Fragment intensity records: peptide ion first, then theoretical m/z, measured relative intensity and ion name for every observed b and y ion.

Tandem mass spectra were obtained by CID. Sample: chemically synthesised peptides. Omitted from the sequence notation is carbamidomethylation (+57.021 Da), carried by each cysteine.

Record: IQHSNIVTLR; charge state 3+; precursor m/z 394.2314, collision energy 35
1) 175.119 [10] "y(1)"
2) 190.108 [1] "b(3)++"
3) 195.129 [3] "y(3)++"
4) 233.624 [1] "b(4)++"
5) 242.150 [2] "b(2)"
6) 244.663 [15] "y(4)++"
7) 288.203 [9] "y(2)"
8) 290.646 [9] "b(5)++"
9) 301.205 [4] "y(5)++"
10) 347.188 [32] "b(6)++"
11) 379.209 [7] "b(3)"
12) 389.251 [100] "y(3)"
13) 396.722 [1] "b(7)++"
14) 447.246 [2] "b(8)++"
15) 466.241 [1] "b(4)"
16) 470.272 [10] "y(8)++"
17) 488.319 [82] "y(4)"
18) 503.788 [1] "b(9)++"
19) 534.301 [9] "y(9)++"
20) 580.284 [31] "b(5)"
21) 601.403 [5] "y(5)"
22) 693.368 [34] "b(6)"
23) 715.446 [1] "y(6)"
24) 792.436 [1] "b(7)"
25) 802.478 [1] "y(7)"
26) 893.484 [1] "b(8)"

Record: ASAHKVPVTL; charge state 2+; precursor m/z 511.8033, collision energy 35
1) 159.076 [1] "b(2)"
2) 230.114 [1] "b(3)"
3) 233.150 [36] "y(2)"
4) 248.137 [1] "b(5)++"
5) 332.218 [3] "y(3)"
6) 346.198 [3] "b(7)++"
7) 367.172 [12] "b(4)"
8) 395.732 [32] "b(8)++"
9) 397.250 [43] "y(7)++"
10) 429.271 [44] "y(4)"
11) 432.769 [56] "y(8)++"
12) 446.256 [100] "b(9)++"
13) 476.285 [11] "y(9)++"
14) 495.267 [13] "b(5)"
15) 528.339 [8] "y(5)"
16) 594.336 [54] "b(6)"
17) 656.434 [20] "y(6)"
18) 691.389 [3] "b(7)"
19) 790.457 [64] "b(8)"
20) 793.493 [10] "y(7)"
21) 864.530 [4] "y(8)"
22) 891.505 [5] "b(9)"
23) 951.562 [1] "y(9)"

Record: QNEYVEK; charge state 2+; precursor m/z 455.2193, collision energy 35
1) 147.113 [32] "y(1)"
2) 243.109 [15] "b(2)"
3) 269.647 [3] "y(4)++"
4) 276.155 [80] "y(2)"
5) 334.169 [13] "y(5)++"
6) 372.151 [25] "b(3)"
7) 375.224 [100] "y(3)"
8) 535.215 [18] "b(4)"
9) 538.287 [74] "y(4)"
10) 634.283 [10] "b(5)"
11) 667.330 [37] "y(5)"
12) 763.326 [16] "b(6)"
13) 781.373 [14] "y(6)"

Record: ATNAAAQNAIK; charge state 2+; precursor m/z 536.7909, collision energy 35
1) 173.092 [4] "b(2)"
2) 260.197 [8] "y(2)"
3) 287.135 [13] "b(3)"
4) 287.171 [13] "y(5)++"
5) 331.234 [6] "y(3)"
6) 358.172 [42] "b(4)"
7) 358.208 [42] "y(7)++"
8) 393.727 [2] "y(8)++"
9) 429.209 [15] "b(5)"
10) 445.277 [20] "y(4)"
11) 450.749 [50] "y(9)++"
12) 500.246 [14] "b(6)"
13) 501.272 [16] "y(10)++"
14) 573.336 [28] "y(5)"
15) 628.305 [5] "b(7)"
16) 644.373 [64] "y(6)"
17) 715.410 [100] "y(7)"
18) 742.348 [2] "b(8)"
19) 786.447 [20] "y(8)"
20) 813.385 [5] "b(9)"
21) 900.490 [20] "y(9)"
22) 926.469 [28] "b(10)"
23) 1001.537 [1] "y(10)"

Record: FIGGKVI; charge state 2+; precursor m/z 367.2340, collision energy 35
1) 132.102 [1] "y(1)"
2) 231.170 [1] "y(2)"
3) 237.158 [1] "y(5)++"
4) 252.152 [1] "b(5)++"
5) 261.160 [42] "b(2)"
6) 293.700 [1] "y(6)++"
7) 301.687 [1] "b(6)++"
8) 318.181 [1] "b(3)"
9) 359.265 [1] "y(3)"
10) 375.203 [1] "b(4)"
11) 416.287 [1] "y(4)"
12) 473.308 [100] "y(5)"
13) 503.298 [1] "b(5)"
14) 586.392 [2] "y(6)"
15) 602.366 [3] "b(6)"